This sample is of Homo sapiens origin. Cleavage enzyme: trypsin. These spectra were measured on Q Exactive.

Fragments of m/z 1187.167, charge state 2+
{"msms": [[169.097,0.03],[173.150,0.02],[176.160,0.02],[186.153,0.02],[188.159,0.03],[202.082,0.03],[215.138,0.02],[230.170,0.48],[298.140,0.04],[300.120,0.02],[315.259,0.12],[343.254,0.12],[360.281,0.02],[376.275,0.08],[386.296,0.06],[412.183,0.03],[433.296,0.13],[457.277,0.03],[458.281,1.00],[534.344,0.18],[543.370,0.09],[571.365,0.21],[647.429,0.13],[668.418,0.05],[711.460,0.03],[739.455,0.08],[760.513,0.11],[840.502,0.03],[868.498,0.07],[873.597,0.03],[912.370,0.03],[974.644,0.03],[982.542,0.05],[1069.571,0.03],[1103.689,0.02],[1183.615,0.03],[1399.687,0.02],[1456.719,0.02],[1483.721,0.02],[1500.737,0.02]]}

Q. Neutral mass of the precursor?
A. The value is 2372.319 Da, the product of (m/z − 1.00728) and 2.

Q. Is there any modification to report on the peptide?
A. Yes. On the peptide: a TMT 6/10/11-plex tag on the N-terminus and a TMT 6/10/11-plex tag on K18.

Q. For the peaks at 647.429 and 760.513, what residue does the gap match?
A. The gap amounts to 113.084; the matching residue is leucine or isoleucine (L/I) at residue mass 113.084.

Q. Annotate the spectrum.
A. 376.28 -> y(1) +K(+229.16) | 433.30 -> y(2) +G | 534.34 -> y(3) +T | 647.43 -> y(4) +I | 760.51 -> y(5) +I | 873.60 -> y(6) +I | 974.64 -> y(7) +T | 1103.69 -> y(8) +E | 343.25 -> b(1) +(+229.16)-I | 458.28 -> b(2) +D | 571.37 -> b(3) +L | 668.42 -> b(4) +P | 739.46 -> b(5) +A | 868.50 -> b(6) +E | 982.54 -> b(7) +N | 1069.57 -> b(8) +S | 1183.62 -> b(9) +N | 1399.69 -> b(11) +SE | 1500.74 -> b(12) +T | 1483.72 -> b(12)-NH3 | 315.26 -> a(1) | 543.37 -> a(3) | 711.46 -> a(5) | 840.50 -> a(6) | 169.10 -> internal PA | 202.08 -> internal NS | 215.14 -> internal TI | 298.14 -> internal PAE | 412.18 -> internal PAEN | 230.17 -> whole tag

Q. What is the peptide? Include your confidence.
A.
- (+229.16)-IDLPAENSNSETIIITGK(+229.16)	99%